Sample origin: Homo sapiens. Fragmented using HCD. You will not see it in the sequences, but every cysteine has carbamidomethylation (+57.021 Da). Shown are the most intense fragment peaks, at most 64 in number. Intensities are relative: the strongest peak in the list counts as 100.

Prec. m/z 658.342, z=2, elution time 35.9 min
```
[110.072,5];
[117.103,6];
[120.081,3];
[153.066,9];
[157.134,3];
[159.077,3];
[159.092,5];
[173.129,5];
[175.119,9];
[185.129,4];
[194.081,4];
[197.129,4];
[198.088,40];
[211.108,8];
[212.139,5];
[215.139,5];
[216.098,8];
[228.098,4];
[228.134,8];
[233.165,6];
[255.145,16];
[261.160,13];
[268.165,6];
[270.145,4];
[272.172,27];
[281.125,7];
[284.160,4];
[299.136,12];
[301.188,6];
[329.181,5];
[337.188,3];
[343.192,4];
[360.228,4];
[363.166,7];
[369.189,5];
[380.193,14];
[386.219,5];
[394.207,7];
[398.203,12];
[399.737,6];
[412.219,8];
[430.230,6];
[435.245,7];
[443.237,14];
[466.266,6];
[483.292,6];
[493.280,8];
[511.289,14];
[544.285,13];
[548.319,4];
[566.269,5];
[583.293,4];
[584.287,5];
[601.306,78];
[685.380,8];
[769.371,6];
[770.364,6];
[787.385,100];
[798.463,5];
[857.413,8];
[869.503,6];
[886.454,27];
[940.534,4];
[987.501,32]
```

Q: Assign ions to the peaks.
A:
  175.119 y1
  272.172 y2
  386.219 y3
  443.237 y4
  544.285 y5
  601.306 y6
  787.385 y7
  886.454 y8
  987.501 y9
  216.098 b3
  329.181 b4
  430.230 b5
  255.145 y2-NH3
  369.189 y3-NH3
  583.293 y6-H2O
  769.371 y7-H2O
  770.364 y7-NH3
  198.088 b3-H2O
  412.219 b5-H2O
  511.289 b6-H2O
  301.188 a4
  157.134 internal AL-CO
  159.077 internal SA
  185.129 internal AL
  197.129 internal LT-H2O
  215.139 internal LT
  159.092 immonium W

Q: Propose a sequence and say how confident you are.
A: GSALTVWGTGNPR
Conf.: 0.99
Competing matches: none close

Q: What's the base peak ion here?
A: Assignment for m/z 787.385: y7, i.e. the last 7 residues (WGTGNPR), charge 1+.

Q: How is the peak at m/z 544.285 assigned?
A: Ion y5 is the peak at m/z 544.285: the last 5 residues (TGNPR), charge 1+.

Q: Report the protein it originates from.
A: GDP-L-fucose synthase (GFUS, Q13630), residues 202 to 214.

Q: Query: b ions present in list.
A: b3, b4 and b5.